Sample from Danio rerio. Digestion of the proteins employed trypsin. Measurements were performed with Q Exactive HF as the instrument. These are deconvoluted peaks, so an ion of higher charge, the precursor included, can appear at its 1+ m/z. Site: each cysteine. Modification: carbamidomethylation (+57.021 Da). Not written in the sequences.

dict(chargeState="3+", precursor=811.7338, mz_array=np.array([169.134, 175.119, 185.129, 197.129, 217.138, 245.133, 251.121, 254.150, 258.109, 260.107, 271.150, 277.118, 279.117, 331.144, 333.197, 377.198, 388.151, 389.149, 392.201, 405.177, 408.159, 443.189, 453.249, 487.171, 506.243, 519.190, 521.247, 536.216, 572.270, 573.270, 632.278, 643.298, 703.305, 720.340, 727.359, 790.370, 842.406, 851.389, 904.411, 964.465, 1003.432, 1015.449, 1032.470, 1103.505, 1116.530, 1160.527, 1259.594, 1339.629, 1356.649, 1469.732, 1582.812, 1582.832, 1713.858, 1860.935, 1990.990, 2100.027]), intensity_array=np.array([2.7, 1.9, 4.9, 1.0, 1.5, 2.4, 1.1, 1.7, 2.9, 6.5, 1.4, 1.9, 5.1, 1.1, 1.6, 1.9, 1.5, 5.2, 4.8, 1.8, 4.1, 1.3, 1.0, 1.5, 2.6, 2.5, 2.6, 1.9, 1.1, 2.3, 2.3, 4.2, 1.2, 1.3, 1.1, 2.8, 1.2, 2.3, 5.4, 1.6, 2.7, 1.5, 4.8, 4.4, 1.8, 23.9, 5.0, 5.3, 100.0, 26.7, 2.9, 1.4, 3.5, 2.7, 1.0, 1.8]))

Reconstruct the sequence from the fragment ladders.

Since the precursor at m/z 811.7338 has charge 3+, its neutral mass is 2432.180 Da.

Stepping through the y ions from the C-terminus, beginning from water plus a proton (19.018):
y1 175.119: +156.101 = R
y3 377.198: +202.079 = perhaps A + M, or T + T (order unknown)
y4 506.243: +129.045 = E
y5 643.298: +137.055 = H
y6 790.370: +147.072 = F
y7 904.411: +114.041 = N
y8 1032.470: +128.059 = Q
y9 1103.505: +71.035 = A
y10 1160.527: +57.022 = G
y11 1259.594: +99.067 = V
y12 1356.649: +97.055 = P
y13 1469.732: +113.083 = L/I
y14 1582.812: +113.080 = L/I
y15 1713.858: +131.046 = M
y16 1860.935: +147.077 = F
Delta mass, final y ion to intact peptide (MH+): 572.25 = a stretch that the mass alone does not identify

b series (read from the N-terminus; start 1.007, a proton):
b2 185.129: +184.122 = perhaps A + L/I (order unknown)
b? 573.270: +388.141 = a stretch that the mass alone does not identify
b? 720.340: +147.070 = F
b? 851.389: +131.049 = M
b? 964.465: +113.076 = L/I

Combined: [184.122][388.141]FMLLPVGAQNFHE[202.079]R. These steps give only the mass of each gap. L = Leu or Ile.

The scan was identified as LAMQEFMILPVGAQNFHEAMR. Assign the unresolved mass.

LA weighs 184.121, for the gap of 184.122.
MQE weighs 388.142, for the gap of 388.141.
AM weighs 202.078, for the gap of 202.079.
Calculated mass 2432.180 Da; observed 2432.180 Da.

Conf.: confident
Peak annotations: y1 = 175.119; y3 = 377.198; y4 = 506.243; y5 = 643.298; y6 = 790.370; y7 = 904.411; y8 = 1032.470; y9 = 1103.505; y10 = 1160.527; y11 = 1259.594; y12 = 1356.649; y13 = 1469.732; y14 = 1582.812; y15 = 1713.858; y16 = 1860.935; b2 = 185.129; b5 = 573.270; b6 = 720.340; b7 = 851.389; b8 = 964.465; y8-NH3 = 1015.449; y12-NH3 = 1339.629; y18-H2O = 2100.027; y19-NH3 2+ = 1116.530; b6-NH3 = 703.305; int. PV-CO = 169.134; int. PV = 197.129; int. MI-CO = 217.138; int. MI = 245.133; int. FM-CO = 251.121; int. PVG = 254.150; int. QE = 258.109; int. MQ = 260.107; int. EF = 277.118; int. FM = 279.117; int. AMQ = 331.144; int. MQE = 389.149; int. FMI = 392.201; int. QEF = 405.177; int. EFM = 408.159; int. PVGAQ = 453.249; int. EFMI = 521.247; int. MQEF = 536.216